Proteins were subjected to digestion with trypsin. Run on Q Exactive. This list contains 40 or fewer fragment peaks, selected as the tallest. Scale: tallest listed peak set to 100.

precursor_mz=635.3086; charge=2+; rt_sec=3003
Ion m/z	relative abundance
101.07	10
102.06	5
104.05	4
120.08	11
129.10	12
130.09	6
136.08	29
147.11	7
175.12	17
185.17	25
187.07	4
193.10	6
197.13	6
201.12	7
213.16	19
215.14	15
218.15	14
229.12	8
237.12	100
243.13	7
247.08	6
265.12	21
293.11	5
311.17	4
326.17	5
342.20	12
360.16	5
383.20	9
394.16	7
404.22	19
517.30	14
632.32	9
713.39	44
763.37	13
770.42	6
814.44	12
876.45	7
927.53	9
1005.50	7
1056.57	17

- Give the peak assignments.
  {"y1 +K": 147.11, "y2 +A": 218.15, "y4 +GE": 404.22, "y5 +I": 517.30, "y6 +D": 632.32, "y7 +M": 763.37, "y8 +I": 876.45, "y9 +E": 1005.50, "b2 +TY": 265.12, "b3 +E": 394.16, "y1-H2O": 129.10, "y1-NH3": 130.09, "y2-NH3": 201.12, "a2": 237.12, "internal-GE": 187.07, "internal-EI-CO": 215.14, "internal-DI": 229.12, "internal-EI": 243.13, "internal-MD": 247.08, "internal-YE": 293.11, "internal-IMD": 360.16, "imm(E)": 102.06, "imm(M)": 104.05, "imm(Y)": 136.08}

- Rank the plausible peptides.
  TYEIMDIGEAK (confidence 99%)
Apparently also in the isolation window: IVEITPGGVIDR/2 at m/z 634.87, with y1 175.12, b2 213.16, b3 342.20, y7 713.39, y8 814.44, y9 927.53, y10 1056.57